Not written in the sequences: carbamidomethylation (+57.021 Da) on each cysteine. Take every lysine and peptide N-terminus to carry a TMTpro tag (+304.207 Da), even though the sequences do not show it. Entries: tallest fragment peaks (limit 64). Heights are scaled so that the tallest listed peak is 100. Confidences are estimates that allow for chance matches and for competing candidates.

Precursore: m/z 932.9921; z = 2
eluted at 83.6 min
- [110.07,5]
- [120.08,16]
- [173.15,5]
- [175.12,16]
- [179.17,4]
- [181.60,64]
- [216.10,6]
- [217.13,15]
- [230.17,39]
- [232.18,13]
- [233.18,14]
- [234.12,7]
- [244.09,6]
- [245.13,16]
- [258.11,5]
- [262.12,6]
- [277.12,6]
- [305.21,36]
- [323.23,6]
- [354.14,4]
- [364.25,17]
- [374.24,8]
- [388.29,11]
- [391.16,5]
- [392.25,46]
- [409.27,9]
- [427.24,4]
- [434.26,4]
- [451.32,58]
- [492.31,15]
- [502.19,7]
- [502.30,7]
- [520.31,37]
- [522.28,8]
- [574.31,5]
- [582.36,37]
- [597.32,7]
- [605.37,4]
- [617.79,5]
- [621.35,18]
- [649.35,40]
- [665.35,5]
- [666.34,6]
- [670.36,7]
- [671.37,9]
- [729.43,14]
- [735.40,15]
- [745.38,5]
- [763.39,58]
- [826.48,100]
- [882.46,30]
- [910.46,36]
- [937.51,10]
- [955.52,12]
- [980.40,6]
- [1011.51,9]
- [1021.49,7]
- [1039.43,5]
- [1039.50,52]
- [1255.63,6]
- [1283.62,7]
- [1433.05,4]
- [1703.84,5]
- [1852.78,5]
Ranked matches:
#1 SQENFEPFMK, probability 99%
Modifications: only the fixed ones; Chemical formula: C72[13C]14H131N15[15N]4O24S; Theoretical neutral mass: 1863.9686 Da; Intensity explained: 72%; Taxon: Mus musculus; Neutral mass: 1863.970 Da; Cleavage: one end was not made by the enzyme; Residues the ladder does not order: none
Peak annotations:
120.08,immonium F
216.10,EN-CO internal
217.13,PF-CO internal
234.12,NF-CO internal
244.09,EN internal
245.13,PF internal
258.11,QE internal
262.12,NF internal
277.12,FE internal
305.21,whole tag
364.25,a1
391.16,ENF internal
392.25,b1
451.32,y1
492.31,a2
502.30,b2-H2O
520.31,b2
582.36,y2
621.35,a3
649.35,b3
729.43,y3
735.40,a4
745.38,b4-H2O
763.39,b4
826.48,y4
882.46,a5
910.46,b5
937.51,y5-H2O
955.52,y5
1011.51,a6
1021.49,b6-H2O
1039.50,b6
1255.63,a8
1283.62,b8

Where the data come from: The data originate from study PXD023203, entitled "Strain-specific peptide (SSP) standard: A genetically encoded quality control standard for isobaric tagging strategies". Material from Mus musculus was analysed. Recorded for this sample: material: liver; mixed channels: liver from 8 mouse strains (129S1/SvImJ, A/J, C57BL/6J, CAST/EiJ, NOD/ShiLtJ, NZO/HlLtJ, PWK/PhJ, WSB/EiJ). Enzyme used for proteolysis: trypsin. Recorded with HCD fragmentation (instrument: Orbitrap Eclipse).